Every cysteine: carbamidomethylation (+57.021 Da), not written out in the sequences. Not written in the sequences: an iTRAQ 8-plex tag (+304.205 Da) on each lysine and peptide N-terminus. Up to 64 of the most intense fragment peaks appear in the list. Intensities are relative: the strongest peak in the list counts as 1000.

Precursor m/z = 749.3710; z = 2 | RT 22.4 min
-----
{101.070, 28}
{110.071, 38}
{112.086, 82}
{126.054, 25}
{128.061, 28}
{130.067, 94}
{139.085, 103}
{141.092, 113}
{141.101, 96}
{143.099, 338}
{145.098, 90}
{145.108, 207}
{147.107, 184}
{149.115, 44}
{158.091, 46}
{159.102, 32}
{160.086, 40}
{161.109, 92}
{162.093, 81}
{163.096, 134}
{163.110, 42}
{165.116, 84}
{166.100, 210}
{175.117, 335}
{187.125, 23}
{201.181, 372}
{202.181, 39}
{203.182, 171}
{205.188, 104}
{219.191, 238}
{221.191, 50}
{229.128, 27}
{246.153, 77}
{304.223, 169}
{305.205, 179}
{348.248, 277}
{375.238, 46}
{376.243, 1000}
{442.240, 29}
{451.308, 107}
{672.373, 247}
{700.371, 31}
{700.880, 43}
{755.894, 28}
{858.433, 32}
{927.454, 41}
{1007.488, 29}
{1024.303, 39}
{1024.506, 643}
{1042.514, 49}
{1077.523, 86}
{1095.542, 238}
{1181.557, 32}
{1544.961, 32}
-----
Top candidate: APS(ph)ADNVNVAR
Confidence in the match: firm
Error: -1.1 ppm | Bond coverage: 5 of 10 | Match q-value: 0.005 | From protein: Probable elongation factor 1-beta (eEF1beta, O96827) | Residues: 44-54 | Observed mass: 1496.727 Da | Order not shown by the fragments: P2-S3, A4-D5, N6-V9
Matched peaks: y1 (175.117) | y2 (246.153) | y6 (672.373) | y8 (858.433) | b1 (376.243) | y1-NH3 (158.091) | y2-NH3 (229.128) | y4-NH3 (442.240) | y9-H3PO4 (927.454) | y10-H3PO4 (1024.506) | a1 (348.248) | prec-H3PO4^2 (700.371) | immonium R-NH3 (112.086)

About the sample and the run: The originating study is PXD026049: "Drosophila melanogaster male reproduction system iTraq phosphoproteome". The sample is from Drosophila melanogaster. Sample details: material: male reproductive system (testis, accessory gland, ejaculatory duct, ejaculatory bulb); extract: TiO2 phosphopeptide enrichment; mixed conditions: Wolbachia wMel-infected and uninfected males, 3 replicates each. Digestion protease: trypsin. The instrument was Q Exactive HF, and the fragmentation method was HCD.